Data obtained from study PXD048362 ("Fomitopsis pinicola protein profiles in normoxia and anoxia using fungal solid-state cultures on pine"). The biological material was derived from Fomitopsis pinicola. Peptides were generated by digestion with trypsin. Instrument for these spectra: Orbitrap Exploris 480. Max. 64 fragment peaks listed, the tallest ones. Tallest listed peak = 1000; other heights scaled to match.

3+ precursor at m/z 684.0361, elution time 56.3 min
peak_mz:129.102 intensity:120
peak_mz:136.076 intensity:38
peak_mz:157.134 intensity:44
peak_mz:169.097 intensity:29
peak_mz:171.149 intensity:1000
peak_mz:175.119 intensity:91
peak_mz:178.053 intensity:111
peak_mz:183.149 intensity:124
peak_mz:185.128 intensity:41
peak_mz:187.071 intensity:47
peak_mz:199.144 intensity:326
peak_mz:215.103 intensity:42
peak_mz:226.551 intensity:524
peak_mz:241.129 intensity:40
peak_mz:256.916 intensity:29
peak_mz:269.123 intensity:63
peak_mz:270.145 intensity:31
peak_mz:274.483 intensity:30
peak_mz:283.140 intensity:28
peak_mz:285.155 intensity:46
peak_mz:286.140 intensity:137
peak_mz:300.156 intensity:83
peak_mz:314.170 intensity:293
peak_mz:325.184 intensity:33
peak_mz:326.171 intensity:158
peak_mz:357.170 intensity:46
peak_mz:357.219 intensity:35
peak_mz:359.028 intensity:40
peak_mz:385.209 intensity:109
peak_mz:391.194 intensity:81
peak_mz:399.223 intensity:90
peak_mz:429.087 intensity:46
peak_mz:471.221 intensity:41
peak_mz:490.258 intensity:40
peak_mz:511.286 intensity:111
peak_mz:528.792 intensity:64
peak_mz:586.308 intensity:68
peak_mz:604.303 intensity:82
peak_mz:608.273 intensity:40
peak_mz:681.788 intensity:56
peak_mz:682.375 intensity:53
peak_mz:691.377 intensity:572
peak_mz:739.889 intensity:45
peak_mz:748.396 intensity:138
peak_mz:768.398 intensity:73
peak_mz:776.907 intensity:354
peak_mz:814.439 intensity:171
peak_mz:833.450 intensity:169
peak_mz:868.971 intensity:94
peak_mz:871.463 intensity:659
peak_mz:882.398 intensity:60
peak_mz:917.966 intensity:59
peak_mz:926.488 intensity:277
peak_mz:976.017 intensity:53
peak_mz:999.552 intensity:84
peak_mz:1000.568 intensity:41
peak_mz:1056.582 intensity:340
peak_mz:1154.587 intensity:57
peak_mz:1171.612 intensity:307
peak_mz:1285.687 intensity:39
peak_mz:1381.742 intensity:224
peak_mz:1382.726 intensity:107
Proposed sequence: VVDALGNPIDGKGPINVSER
Probability correct: 99%
Elemental formula: C88H148N26O30
Calculated mass: 2049.0855 Da
Precursor error: +0.5 ppm
Backbone bonds with an ion: 16 of 19
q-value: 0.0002
From protein: ATP synthase subunit alpha (FOMPIDRAFT_159392, S8DM23)
Fragment assignments:
peak_mz:129.102 intensity:120 label:?
peak_mz:136.076 intensity:38 label:?
peak_mz:157.134 intensity:44 label:AL-CO internal
peak_mz:169.097 intensity:29 label:?
peak_mz:171.149 intensity:1000 label:a2
peak_mz:175.119 intensity:91 label:y1
peak_mz:178.053 intensity:111 label:?
peak_mz:183.149 intensity:124 label:?
peak_mz:185.128 intensity:41 label:AL internal
peak_mz:187.071 intensity:47 label:DA internal
peak_mz:199.144 intensity:326 label:b2
peak_mz:215.103 intensity:42 label:VD internal
peak_mz:226.551 intensity:524 label:?
peak_mz:241.129 intensity:40 label:?
peak_mz:256.916 intensity:29 label:?
peak_mz:269.123 intensity:63 label:GNP internal
peak_mz:270.145 intensity:31 label:?
peak_mz:274.483 intensity:30 label:?
peak_mz:283.140 intensity:28 label:?
peak_mz:285.155 intensity:46 label:LGN internal
peak_mz:286.140 intensity:137 label:VDA internal
peak_mz:300.156 intensity:83 label:DAL internal
peak_mz:314.170 intensity:293 label:b3
peak_mz:325.184 intensity:33 label:?
peak_mz:326.171 intensity:158 label:PID internal
peak_mz:357.170 intensity:46 label:?
peak_mz:357.219 intensity:35 label:?
peak_mz:359.028 intensity:40 label:?
peak_mz:385.209 intensity:109 label:b4
peak_mz:391.194 intensity:81 label:y3
peak_mz:399.223 intensity:90 label:VDAL internal
peak_mz:429.087 intensity:46 label:?
peak_mz:471.221 intensity:41 label:?
peak_mz:490.258 intensity:40 label:y4
peak_mz:511.286 intensity:111 label:PIDGK internal
peak_mz:528.792 intensity:64 label:y10²⁺
peak_mz:586.308 intensity:68 label:y11²⁺
peak_mz:604.303 intensity:82 label:y5
peak_mz:608.273 intensity:40 label:?
peak_mz:681.788 intensity:56 label:?
peak_mz:682.375 intensity:53 label:y13-H2O²⁺
peak_mz:691.377 intensity:572 label:y13²⁺
peak_mz:739.889 intensity:45 label:y14-NH3²⁺
peak_mz:748.396 intensity:138 label:y14²⁺
peak_mz:768.398 intensity:73 label:y15-NH3²⁺
peak_mz:776.907 intensity:354 label:y15²⁺
peak_mz:814.439 intensity:171 label:y7
peak_mz:833.450 intensity:169 label:y16²⁺
peak_mz:868.971 intensity:94 label:y17²⁺
peak_mz:871.463 intensity:659 label:y8
peak_mz:882.398 intensity:60 label:?
peak_mz:917.966 intensity:59 label:y18-NH3²⁺
peak_mz:926.488 intensity:277 label:y18²⁺
peak_mz:976.017 intensity:53 label:y19²⁺
peak_mz:999.552 intensity:84 label:y9
peak_mz:1000.568 intensity:41 label:?
peak_mz:1056.582 intensity:340 label:y10
peak_mz:1154.587 intensity:57 label:y11-NH3
peak_mz:1171.612 intensity:307 label:y11
peak_mz:1285.687 intensity:39 label:?
peak_mz:1381.742 intensity:224 label:y13
peak_mz:1382.726 intensity:107 label:?